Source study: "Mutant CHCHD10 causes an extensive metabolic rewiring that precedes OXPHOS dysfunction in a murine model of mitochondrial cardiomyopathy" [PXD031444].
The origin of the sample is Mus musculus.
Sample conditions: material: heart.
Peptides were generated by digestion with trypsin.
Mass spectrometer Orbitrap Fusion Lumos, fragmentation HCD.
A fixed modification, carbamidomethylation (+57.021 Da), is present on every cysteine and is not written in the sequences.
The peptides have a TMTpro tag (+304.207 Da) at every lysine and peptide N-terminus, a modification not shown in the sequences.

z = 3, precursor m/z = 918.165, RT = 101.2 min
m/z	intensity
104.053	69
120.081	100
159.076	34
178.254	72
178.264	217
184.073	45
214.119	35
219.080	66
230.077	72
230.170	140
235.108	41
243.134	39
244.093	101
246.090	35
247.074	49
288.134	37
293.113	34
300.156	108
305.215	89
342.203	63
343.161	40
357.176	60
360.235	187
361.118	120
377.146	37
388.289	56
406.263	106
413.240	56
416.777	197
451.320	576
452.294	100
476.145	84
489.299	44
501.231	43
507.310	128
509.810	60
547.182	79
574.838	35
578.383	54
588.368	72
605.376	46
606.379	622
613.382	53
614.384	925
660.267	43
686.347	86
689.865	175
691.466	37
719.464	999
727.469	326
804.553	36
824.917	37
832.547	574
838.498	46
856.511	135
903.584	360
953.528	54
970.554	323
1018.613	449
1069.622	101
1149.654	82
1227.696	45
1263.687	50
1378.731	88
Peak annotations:
imm. M	104.053
imm. F	120.081
internal-GT	159.076
internal-VN	214.119
internal-DM-CO	219.080
internal-ND	230.077
internal-EI	243.134
internal-NE	244.093
internal-MN	246.090
internal-DM	247.074
internal-LAD	300.156
cleaved tag	305.215
internal-VNE	343.161
internal-NEI	357.176
internal-DMN	361.118
internal-NDF	377.146
b(1)	406.263
internal-LLAD	413.240
y(1)	451.320
internal-DMND	476.145
b(2)-H2O	489.299
b(2)	507.310
a(3)	578.383
b(3)-H2O	588.368
b(3)	606.379
y(2)	614.384
a(4)	691.466
b(4)	719.464
y(3)	727.469
a(5)	804.553
b(5)	832.547
y(4)-H2O	838.498
y(4)	856.511
b(6)	903.584
y(5)-NH3	953.528
y(5)	970.554
b(7)	1018.613
y(6)	1069.622
b(8)	1149.654
y(8)	1227.696
b(9)	1263.687
b(10)	1378.731
Rank 1: TTVLLADMNDFGTVNEIYK
ID confidence: very strong
Mods: only the fixed ones
Chemical formula: C111[13C]14H200N24[15N]4O38S
Theoretical neutral mass: 2751.4650 Da
Intensity explained: 80%
Cleavages seen: 17 of 18
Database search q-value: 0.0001
From protein: 2-iminobutanoate/2-iminopropanoate deaminase (Rida, P52760)
Position in protein: 79-97
Organism: Mus musculus
Residues the ladder does not order: G12-T13